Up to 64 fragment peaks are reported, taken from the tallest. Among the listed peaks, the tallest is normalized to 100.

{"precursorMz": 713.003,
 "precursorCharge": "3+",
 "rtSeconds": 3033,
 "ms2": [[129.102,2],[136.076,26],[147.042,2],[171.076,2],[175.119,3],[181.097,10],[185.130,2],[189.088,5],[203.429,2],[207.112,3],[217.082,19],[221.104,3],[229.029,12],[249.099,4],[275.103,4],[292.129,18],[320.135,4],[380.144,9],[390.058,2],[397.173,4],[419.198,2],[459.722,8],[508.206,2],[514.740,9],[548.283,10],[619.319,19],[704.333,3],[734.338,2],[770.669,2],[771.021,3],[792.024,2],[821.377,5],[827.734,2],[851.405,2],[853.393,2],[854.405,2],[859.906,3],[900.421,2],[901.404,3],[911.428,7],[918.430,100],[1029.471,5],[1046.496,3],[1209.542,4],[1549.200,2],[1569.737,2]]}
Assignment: EHGVVPQADNATPSERFEGP, probability 0.60
Observed mass: 2135.987 Da
Identified fragments: 918.430 y8, 619.319 b6, 217.082 internal SE, 459.722 y8 2+, 1029.471 b10-H2O, 821.377 y7, 189.088 internal SE-CO, 249.099 b2-H2O, 901.404 y8-NH3, 900.421 y8-H2O

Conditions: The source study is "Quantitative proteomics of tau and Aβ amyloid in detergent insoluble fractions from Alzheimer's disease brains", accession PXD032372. Sample source (organism): Homo sapiens. The sample: material: frontal cortex; clinical group: Alzheimer's disease. The protein sample was treated with trypsin for digestion. Setup: Orbitrap Eclipse, HCD.